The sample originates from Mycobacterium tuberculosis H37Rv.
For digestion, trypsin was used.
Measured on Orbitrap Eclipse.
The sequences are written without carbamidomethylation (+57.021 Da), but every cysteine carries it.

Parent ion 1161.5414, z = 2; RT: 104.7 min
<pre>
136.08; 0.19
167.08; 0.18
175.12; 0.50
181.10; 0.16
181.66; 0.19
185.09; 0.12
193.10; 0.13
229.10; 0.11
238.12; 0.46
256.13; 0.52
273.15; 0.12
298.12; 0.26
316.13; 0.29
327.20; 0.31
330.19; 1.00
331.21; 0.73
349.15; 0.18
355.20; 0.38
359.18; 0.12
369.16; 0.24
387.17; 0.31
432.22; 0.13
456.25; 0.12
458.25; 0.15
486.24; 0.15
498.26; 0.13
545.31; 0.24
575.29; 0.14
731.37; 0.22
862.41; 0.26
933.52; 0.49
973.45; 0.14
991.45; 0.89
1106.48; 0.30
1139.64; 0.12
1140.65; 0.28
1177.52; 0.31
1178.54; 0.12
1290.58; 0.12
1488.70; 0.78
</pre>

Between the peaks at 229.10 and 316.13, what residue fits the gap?
Gap 87.03: serine (S), residue mass 87.03.

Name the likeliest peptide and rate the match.
MPSAVGYQPTLADEMGELQER [confident]

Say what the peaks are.
991.45 = y8+ | 1488.70 = y13+ | 256.13 = PSA internal | 175.12 = y1+ | 238.12 = PSA-H2O internal | 355.20 = PSAV internal | 1177.52 = y10+ | 387.17 = b4+ | 1106.48 = y9+ | 316.13 = b3+ | 298.12 = b3-H2O+ | 862.41 = y7+ | 369.16 = b4-H2O+ | 545.31 = y4+ | 731.37 = y6+ | 136.08 = immonium Y | 167.08 = PS-H2O internal | 458.25 = a5+ | 486.24 = b5+ | 575.29 = PSAVGY internal | 973.45 = y8-H2O+ | 432.22 = y3+ | 498.26 = PTLAD internal | 359.18 = a4+ | 185.09 = PS internal | 229.10 = b2+

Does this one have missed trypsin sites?
No.

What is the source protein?
ATP synthase subunit beta (atpD, P9WPU5), residues 284 to 304.

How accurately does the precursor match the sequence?
The error is +0.6 ppm relative to the theoretical m/z of 1161.5407.

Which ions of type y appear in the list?
y1, y3, y4, y6, y7, y8, y9, y10 and y13.